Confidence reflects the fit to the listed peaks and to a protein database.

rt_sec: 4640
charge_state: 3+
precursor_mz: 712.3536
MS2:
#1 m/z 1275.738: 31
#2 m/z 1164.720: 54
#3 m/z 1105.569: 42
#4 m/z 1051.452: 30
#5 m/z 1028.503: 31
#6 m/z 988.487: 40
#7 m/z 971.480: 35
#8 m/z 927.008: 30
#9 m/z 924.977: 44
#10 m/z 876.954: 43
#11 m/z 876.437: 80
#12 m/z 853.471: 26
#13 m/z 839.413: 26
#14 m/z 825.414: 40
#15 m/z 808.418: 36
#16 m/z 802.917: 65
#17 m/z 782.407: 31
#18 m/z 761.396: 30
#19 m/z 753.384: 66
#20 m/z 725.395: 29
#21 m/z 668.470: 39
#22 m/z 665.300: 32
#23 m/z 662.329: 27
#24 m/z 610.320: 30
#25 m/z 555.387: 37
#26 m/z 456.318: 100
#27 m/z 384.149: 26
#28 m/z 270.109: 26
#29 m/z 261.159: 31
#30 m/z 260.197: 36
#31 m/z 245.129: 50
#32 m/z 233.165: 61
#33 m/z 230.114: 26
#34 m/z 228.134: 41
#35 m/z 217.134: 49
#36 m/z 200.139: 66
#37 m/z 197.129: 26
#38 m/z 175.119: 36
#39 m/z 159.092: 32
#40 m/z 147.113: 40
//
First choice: DGNPFVTADITKDVMNELR
Match confidence: near certain, 99%
Modified residues: none; Elemental formula: C91H147N25O32S; Mass error: +1.2 ppm; Intensity explained: 21%; Bonds covered: 8 of 18; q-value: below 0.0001; Precursor neutral mass: 2134.039 Da; Order not shown by the fragments: D1-N3, T7-I10, T11-D13, M15-L18
Annotated peaks: y13++ = 753.384 | y14++ = 802.917 | y16++ = 924.977 | y9+ = 1105.569 | y1+ = 175.119 | y6+ = 761.396 | y5+ = 662.329 | b4+ = 384.149

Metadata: Species of origin: Maribacter sp. MAR_2009_72. Recorded for this sample: strain: MAR_2009_72 (DSM 29384); material: cells; medium: HaHa_100V with 0.3 g/L casamino acids; treatment: galactose; dose: 2 g/L; time: harvest at OD600 0.25. The protease here was trypsin. The mass spectrometer used was Q Exactive HF, with HCD as the fragmentation method.